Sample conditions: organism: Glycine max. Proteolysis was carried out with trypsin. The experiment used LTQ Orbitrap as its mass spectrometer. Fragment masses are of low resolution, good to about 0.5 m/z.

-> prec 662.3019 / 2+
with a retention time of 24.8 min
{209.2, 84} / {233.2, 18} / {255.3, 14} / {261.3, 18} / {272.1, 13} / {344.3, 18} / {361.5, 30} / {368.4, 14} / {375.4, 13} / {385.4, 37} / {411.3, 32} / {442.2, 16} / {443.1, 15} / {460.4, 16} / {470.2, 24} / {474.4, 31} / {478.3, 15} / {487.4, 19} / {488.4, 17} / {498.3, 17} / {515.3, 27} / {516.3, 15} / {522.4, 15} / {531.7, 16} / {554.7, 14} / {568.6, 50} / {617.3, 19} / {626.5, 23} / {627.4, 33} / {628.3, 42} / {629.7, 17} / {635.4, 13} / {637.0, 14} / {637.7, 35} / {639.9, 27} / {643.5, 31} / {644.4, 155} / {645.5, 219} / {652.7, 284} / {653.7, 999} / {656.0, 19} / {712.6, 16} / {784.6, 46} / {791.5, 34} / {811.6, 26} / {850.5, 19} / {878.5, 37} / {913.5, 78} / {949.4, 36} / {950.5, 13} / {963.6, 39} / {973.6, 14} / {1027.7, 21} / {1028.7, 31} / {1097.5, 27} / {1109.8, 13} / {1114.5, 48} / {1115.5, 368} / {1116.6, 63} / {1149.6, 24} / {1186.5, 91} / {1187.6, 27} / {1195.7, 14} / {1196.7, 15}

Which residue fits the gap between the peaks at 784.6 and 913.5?
The step is 128.9; glutamate (E) has residue mass 129.0 and matches it.

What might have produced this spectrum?
HASDEFYLGER
Conf.: very high

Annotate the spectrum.
prec-H2O²⁺ = 653.7, y9 = 1115.5, y10 = 1186.5, b2 = 209.2, y7 = 913.5, y9 M+1 = 1116.6, y6 = 784.6, b8 = 963.6, b4 = 411.3, y4 = 474.4, y8 = 1028.7, y3 = 361.5, y10 M+1 = 1187.6, y9-H2O = 1097.5, b10 = 1149.6

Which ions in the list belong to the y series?
y3, y4, y6, y7, y8, y9 and y10.